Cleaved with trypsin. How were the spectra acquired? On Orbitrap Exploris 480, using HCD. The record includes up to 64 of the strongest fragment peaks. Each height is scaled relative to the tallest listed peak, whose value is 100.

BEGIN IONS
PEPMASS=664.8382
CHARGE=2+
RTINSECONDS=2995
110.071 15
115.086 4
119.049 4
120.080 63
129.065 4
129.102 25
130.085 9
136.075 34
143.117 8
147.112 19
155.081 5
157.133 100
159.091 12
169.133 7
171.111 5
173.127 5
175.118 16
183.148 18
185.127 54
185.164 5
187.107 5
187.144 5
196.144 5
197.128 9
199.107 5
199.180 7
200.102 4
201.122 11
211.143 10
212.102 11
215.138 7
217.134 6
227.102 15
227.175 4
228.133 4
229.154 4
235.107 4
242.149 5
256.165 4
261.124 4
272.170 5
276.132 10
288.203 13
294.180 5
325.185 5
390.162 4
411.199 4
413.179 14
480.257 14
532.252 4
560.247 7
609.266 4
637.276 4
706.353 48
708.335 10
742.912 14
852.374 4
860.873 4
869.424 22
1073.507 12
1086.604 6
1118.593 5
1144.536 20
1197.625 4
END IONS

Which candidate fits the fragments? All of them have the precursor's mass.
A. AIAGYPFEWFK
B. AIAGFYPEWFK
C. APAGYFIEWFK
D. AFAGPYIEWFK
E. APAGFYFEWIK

B, namely AIAGFYPEWFK. Number of matched b and y ions: 7 for A, 9 for B, 3 for C, 3 for D and 1 for E.

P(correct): 99%
Interpreted peaks: 120.08: imm(F) | 129.07: int(AG) | 129.10: y1-18 | 130.09: y1-17 | 136.08: imm(Y) | 147.11: y1 | 157.13: a2 | 159.09: imm(W) | 185.13: b2 | 199.11: int(PE-28) | 227.10: int(PE) | 242.15: int(IAG) | 256.17: b3 | 261.12: int(YP) | 276.13: int(AGF) | 294.18: y2 | 390.16: int(YPE) | 413.18: int(PEW) | 480.26: y3 | 560.25: int(PEWF) | 706.35: y5 | 869.42: y6 | 1073.51: y8 | 1144.54: y9